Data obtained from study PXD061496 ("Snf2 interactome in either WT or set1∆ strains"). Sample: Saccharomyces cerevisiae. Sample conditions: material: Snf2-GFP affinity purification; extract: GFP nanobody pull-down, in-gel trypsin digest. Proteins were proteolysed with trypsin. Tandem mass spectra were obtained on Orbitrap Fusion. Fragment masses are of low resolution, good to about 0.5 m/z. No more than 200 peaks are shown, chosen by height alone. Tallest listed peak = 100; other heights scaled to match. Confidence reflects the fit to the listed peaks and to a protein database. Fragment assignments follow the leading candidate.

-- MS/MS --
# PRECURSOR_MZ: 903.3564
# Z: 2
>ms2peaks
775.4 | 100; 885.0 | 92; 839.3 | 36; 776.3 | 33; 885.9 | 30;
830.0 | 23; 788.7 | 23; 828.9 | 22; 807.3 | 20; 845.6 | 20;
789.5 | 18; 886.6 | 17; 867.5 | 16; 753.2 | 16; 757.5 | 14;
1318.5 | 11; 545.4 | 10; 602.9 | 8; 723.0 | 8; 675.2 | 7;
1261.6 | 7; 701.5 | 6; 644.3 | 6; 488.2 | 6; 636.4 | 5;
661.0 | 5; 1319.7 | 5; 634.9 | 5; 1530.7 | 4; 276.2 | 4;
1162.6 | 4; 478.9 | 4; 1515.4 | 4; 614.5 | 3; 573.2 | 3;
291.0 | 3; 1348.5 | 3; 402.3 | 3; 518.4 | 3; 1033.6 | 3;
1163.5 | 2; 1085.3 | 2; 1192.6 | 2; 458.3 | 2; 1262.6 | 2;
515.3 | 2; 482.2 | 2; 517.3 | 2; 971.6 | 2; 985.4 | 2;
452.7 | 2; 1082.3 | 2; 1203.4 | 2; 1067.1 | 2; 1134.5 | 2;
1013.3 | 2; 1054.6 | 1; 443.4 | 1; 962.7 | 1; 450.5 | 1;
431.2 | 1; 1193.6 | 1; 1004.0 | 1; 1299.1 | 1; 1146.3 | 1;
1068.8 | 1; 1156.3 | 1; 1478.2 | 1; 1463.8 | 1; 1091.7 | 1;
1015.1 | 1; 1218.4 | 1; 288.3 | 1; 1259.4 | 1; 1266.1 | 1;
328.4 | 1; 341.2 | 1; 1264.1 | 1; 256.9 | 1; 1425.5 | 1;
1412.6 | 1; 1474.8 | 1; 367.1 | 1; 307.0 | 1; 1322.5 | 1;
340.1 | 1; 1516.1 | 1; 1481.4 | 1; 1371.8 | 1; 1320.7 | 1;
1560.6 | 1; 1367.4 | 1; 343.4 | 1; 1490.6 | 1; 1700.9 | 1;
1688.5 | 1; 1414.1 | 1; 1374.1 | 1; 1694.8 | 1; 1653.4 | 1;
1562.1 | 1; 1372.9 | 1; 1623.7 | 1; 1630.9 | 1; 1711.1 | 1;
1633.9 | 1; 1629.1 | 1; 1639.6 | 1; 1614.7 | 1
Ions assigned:
276.2 y2
488.2 y4
789.5 y6
1033.6 y8
1162.6 y9
1348.5 y11
644.3 b6
1318.5 b11
1530.7 b13
807.3 b14-H2O 2+
1163.5 y9 M+1
1319.7 b11 M+1
Ranking:
1. ARDDADEDEE[+57.0215]DPDTR [30%]
2. ARDDADED[+57.0215]EEDPDTR [15%]
3. ARDDADEDE[+57.0215]EDPDTR [10%]
4. ARDDADEDEED[+57.0215]PDTR [5%]
5. none of these [40%]
Localization is not certain.